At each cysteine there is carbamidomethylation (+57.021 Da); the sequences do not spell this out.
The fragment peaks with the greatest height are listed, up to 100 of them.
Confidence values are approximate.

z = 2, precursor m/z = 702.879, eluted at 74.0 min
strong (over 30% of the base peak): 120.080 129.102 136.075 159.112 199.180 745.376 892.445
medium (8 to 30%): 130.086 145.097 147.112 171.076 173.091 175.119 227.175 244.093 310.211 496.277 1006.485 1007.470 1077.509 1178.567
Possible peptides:
1. LLTANFEEAVAAR - 0.90
PTMs: none; Formula: C62H101N17O20; Explained intensity: 57%; Bond coverage: 5 of 12; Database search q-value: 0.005; Neutral mass: 1403.743 Da; Residues the ladder does not order: T3-A4, E7-A12
Labelled peaks: imm F at 120.080, a2 at 199.180, y7 at 745.376, y8 at 892.445, y9 at 1006.485, y11 at 1178.567, b2 at 227.175, b5-NH3 at 496.277, internal-TA-CO at 145.097, internal-TA at 173.091, y1 at 175.119, b3-H2O at 310.211

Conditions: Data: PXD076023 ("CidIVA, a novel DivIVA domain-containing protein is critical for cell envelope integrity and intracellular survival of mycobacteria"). Sample details: organism: Mycobacterium smegmatis; material: cell lysate immunoprecipitate; treatment: anti-FLAG pull-down; time: 12 h growth. Proteins were subjected to digestion with trypsin. Spectra were recorded on orbitrap using HCD fragmentation.